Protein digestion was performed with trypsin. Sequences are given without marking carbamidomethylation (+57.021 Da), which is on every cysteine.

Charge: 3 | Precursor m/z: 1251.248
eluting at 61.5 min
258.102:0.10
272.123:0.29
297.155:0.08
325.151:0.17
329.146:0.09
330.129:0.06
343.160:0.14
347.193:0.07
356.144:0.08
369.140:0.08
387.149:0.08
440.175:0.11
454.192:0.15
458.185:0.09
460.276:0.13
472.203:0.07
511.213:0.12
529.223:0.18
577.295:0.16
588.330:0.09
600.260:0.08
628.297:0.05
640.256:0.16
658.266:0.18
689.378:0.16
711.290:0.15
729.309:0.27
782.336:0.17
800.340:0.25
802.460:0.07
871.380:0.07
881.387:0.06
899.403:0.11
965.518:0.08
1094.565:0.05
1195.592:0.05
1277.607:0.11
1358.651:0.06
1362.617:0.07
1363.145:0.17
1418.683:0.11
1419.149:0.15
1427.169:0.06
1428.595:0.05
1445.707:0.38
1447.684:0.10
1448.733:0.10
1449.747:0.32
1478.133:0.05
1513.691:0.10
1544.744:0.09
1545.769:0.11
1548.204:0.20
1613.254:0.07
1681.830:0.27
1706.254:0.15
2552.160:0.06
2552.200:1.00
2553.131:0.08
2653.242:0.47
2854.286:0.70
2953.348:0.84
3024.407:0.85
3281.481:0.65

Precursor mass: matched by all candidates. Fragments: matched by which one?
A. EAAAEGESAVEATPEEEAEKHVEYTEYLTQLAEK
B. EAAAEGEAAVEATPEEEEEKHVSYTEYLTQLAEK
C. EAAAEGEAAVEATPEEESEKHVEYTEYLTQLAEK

Answer: B
Tally of matched b and y ions: 13 for A, 20 for B and 18 for C.

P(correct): 0.99
Annotated peaks: b(3) (272.123) | b(4)-18 (325.151) | internal AAEG (329.146) | b(4) (343.160) | y(3) (347.193) | internal PEE (356.144) | internal AEGE (387.149) | b(5)-18 (454.192) | y(4) (460.276) | b(5) (472.203) | b(6)-18 (511.213) | b(6) (529.223) | y(5) (588.330) | b(7)-18 (640.256) | b(7) (658.266) | y(6) (689.378) | b(8)-18 (711.290) | b(8) (729.309) | b(9)-18 (782.336) | b(9) (800.340) | y(7) (802.460) | b(10)-18 (881.387) | b(10) (899.403) | y(8) (965.518) | y(9) (1094.565) | y(24)^2+ (1427.169) | y(12) (1445.707) | y(14) (1681.830) | y(21) (2552.200) | y(22) (2653.242)